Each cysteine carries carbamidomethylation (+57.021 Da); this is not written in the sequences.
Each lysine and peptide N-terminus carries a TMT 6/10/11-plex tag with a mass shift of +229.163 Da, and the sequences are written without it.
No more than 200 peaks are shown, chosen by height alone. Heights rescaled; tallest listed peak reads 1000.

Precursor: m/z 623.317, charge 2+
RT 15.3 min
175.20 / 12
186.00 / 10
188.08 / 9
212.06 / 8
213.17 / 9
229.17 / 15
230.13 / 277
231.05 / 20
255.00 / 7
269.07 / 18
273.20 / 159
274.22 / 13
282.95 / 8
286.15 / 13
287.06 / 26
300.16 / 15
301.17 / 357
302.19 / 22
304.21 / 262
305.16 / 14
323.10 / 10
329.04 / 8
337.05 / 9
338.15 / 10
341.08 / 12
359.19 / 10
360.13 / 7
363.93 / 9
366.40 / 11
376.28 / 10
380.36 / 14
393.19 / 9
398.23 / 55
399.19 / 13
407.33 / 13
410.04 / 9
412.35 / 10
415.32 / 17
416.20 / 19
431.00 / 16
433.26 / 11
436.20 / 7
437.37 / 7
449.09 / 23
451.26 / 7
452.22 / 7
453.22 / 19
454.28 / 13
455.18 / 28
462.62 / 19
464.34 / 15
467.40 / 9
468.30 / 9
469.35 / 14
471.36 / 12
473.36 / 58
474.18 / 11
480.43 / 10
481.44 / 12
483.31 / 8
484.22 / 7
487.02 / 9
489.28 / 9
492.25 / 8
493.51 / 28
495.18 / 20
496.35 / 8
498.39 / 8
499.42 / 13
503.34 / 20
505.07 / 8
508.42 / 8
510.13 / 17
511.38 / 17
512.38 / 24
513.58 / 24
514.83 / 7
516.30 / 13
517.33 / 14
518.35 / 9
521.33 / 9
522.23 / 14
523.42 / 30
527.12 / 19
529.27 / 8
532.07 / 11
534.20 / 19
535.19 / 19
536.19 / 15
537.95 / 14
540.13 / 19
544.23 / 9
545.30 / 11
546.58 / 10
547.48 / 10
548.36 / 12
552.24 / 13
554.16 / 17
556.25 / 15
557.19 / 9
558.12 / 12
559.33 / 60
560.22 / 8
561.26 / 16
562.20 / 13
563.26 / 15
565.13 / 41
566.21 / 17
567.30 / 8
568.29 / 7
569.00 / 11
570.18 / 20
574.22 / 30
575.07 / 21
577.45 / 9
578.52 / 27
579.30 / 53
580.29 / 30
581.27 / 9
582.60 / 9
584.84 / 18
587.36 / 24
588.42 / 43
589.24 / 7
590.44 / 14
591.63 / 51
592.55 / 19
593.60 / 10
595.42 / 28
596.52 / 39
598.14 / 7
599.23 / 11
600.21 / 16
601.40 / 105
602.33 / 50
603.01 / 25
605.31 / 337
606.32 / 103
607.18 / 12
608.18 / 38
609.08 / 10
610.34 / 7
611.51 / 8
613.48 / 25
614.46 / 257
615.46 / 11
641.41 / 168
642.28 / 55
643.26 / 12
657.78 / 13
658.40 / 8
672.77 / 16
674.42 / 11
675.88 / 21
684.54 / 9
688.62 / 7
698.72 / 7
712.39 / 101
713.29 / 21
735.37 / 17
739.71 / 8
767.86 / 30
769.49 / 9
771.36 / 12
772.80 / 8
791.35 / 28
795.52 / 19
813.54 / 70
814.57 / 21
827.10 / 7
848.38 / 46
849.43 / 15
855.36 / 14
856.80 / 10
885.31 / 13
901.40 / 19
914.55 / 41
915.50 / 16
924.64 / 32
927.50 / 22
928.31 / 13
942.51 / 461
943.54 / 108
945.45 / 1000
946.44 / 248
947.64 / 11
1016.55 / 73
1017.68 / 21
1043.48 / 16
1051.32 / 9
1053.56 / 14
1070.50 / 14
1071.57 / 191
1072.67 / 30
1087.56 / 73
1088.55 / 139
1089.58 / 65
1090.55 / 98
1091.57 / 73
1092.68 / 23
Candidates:
1. APGGEATEER: 99%
Modifications: only the fixed ones | Elemental formula: C48[13C]4H85N14[15N]O20 | Share of listed intensity explained: 56% | Bond coverage: 9 of 9 | Precursor neutral mass: 1244.619 Da | Order taken from the database: none
Annotated peaks: a1 (273.20); b1 (301.17); y2 (304.21); b2 (398.23); b2 isotope (399.19); y9^2 (473.36); b4 (512.38); y5-H2O (587.36); y5 (605.31); y5 isotope (606.32); p-H2O^2 (614.46); b5 (641.41); b5 isotope (642.28); b6 (712.39); b6 isotope (713.29); y7 (791.35); b7 (813.54); b7 isotope (814.57); y8 (848.38); y8 isotope (849.43); a8 (914.55); y9-H2O (927.50); y9-H2O isotope (928.31); b8 (942.51); b8 isotope (943.54); y9 (945.45); y9 isotope (946.44); b9 (1071.57); b9 isotope (1072.67)

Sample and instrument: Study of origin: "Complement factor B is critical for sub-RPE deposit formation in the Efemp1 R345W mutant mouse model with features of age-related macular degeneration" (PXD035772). The sample comes from Mus musculus. The proteins underwent trypsin digestion. For these measurements the instrument was Orbitrap Fusion Lumos and fragmentation was done by CID. Fragment tolerance: 0.5 m/z.